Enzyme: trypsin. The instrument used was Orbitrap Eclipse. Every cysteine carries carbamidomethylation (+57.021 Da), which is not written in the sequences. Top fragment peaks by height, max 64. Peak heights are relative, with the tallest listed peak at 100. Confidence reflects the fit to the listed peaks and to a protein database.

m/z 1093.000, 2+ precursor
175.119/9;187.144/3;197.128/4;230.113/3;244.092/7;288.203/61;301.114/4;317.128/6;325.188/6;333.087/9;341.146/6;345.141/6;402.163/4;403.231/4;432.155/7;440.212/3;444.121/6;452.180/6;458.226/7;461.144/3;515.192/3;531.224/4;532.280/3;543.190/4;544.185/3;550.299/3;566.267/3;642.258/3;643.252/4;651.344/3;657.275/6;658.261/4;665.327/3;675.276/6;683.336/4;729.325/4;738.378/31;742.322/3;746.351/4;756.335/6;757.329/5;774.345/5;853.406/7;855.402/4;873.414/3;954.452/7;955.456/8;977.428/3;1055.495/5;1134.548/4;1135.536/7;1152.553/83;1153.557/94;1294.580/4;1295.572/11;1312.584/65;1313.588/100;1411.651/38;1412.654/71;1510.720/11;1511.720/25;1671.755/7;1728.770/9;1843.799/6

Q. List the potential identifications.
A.
  LTQDGCVVCPTTDSTFDLR (secure, 99%)

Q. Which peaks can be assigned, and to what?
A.
y(1): 175.119
a(2): 187.144
b(2)-H2O: 197.128
int(TQ): 230.113
int(QD): 244.092
y(2): 288.203
int(QDG): 301.114
int(GCV): 317.128
b(3)-H2O: 325.188
int(DGC): 333.087
int(TQD): 345.141
int(TQDG): 402.163
y(3): 403.231
int(DGCV): 432.155
b(4)-H2O: 440.212
b(4): 458.226
int(QDGC): 461.144
y(4): 550.299
y(5): 651.344
b(6): 675.276
y(6): 738.378
a(7): 746.351
b(7)-H2O: 756.335
b(7): 774.345
y(7): 853.406
b(8)-H2O: 855.402
b(8): 873.414
y(8): 954.452
y(8) 13C: 955.456
y(17)-NH3^2: 977.428
y(9): 1055.495
y(10)-H2O: 1134.548
y(10)-NH3: 1135.536
y(10): 1152.553
y(10) 13C: 1153.557
y(11)-H2O: 1294.580
y(11): 1312.584
y(11) 13C: 1313.588
y(12): 1411.651
y(13): 1510.720